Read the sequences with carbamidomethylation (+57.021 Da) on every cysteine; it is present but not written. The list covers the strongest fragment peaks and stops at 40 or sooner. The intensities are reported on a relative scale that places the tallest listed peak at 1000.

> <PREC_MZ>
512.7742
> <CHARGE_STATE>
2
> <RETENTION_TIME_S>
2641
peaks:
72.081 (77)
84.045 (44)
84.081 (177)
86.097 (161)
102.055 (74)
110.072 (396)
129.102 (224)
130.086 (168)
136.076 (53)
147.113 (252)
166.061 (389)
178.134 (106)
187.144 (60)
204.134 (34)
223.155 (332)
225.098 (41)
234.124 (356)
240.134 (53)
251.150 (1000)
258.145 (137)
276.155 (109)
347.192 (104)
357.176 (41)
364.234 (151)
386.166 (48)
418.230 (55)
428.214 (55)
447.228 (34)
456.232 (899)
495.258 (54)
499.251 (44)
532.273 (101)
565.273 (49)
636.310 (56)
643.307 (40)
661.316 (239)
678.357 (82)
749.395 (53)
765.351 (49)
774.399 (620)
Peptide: LHLENAAEK 0.99
Modified residues: none | Molecular formula: C44H73N13O15 | Calculated mass: 1023.5349 Da | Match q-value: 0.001
Annotation: y1+ (147.113), y2+ (276.155), y3+ (347.192), y4+ (418.230), y5+ (532.273), y6+ (661.316), y7+ (774.399), y8++ (456.232), b2+ (251.150), b3+ (364.234), b6+ (678.357), b7+ (749.395), y1-H2O+ (129.102), y1-NH3+ (130.086), y2-H2O+ (258.145), y6-H2O+ (643.307), y8-H2O++ (447.228), a2+ (223.155), internal LEN (357.176), internal ENAA (386.166), internal LENA (428.214), imm(E-H2O) (84.045), imm(K-NH3) (84.081), imm(L/I) (86.097), imm(E) (102.055), imm(H) (110.072)

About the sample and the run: Sample species: Segatella baroniae B14. The sample: strain: B14; material: cells; medium: M2-B. Digest: trypsin. MS instrument: Q Exactive HF | fragmentation: HCD.